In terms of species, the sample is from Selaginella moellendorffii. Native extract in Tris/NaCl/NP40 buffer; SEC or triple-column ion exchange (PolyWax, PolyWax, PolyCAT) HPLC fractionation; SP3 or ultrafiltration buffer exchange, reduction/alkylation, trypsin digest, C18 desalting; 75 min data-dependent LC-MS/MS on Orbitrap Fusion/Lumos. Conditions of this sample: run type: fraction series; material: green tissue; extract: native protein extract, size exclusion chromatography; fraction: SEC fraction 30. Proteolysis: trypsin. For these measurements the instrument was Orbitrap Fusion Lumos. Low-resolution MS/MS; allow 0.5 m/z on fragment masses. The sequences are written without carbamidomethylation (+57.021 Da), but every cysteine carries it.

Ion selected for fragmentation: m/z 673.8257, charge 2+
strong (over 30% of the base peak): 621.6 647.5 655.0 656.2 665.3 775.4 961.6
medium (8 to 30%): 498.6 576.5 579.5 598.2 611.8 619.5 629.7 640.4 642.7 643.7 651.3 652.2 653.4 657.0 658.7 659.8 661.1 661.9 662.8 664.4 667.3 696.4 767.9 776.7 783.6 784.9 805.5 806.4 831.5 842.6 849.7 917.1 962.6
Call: SGGAIWGAAADNTR (prob. 90%)
Theoretical neutral mass: 1345.6375 Da
Share of listed intensity explained: 29%
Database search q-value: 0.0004
Order not fixed by the main ion series: S1-I5, G7-A8, D11-R14
Annotation: 576.5: y5; 647.5: y6; 665.3: prec-H2O++; 775.4: y8; 842.6: b10; 961.6: y9; 962.6: y9 isotope